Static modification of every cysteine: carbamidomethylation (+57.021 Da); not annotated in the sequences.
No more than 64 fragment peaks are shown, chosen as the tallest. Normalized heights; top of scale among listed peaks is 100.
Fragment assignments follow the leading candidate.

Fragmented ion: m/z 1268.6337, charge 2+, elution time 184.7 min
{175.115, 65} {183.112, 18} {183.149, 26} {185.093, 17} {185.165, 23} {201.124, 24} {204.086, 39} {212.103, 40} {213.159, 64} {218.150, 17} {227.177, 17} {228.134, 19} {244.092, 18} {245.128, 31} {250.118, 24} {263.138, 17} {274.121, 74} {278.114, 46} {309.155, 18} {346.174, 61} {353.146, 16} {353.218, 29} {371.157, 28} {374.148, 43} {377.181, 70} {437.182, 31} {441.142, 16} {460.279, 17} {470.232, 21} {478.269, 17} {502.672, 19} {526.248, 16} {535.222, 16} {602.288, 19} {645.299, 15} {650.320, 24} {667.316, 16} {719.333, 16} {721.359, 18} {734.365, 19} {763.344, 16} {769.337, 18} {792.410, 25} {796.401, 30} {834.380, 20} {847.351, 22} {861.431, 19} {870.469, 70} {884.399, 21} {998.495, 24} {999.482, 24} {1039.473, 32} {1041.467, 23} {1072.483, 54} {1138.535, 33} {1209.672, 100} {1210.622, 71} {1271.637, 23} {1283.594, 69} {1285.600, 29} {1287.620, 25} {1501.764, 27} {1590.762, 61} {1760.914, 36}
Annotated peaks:
  218.150 y2 +AK
  478.269 y4 +PY
  1283.594 y11
  278.114 b2 +NY
  377.181 b3 +V
  201.124 y2-NH3
  998.495 y18-NH3(2+)
  250.118 a2
Peptide: NYVFDIPPPPIPPTEMYSPYAK
Reliability: probable
Molecular formula: C122H174N24O33S
Calculated mass: 2535.2396 Da
Precursor error: +5.2 ppm
Intensity explained: 15%
Bond coverage: 5 of 21
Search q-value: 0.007
Precursor neutral mass: 2535.253 Da

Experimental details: The sample comes from Schistosoma mansoni. Sample conditions: material: male posterior third (back end); time: adult, 45 days after mouse infection; sex: male. The peptides come from proteins digested with trypsin.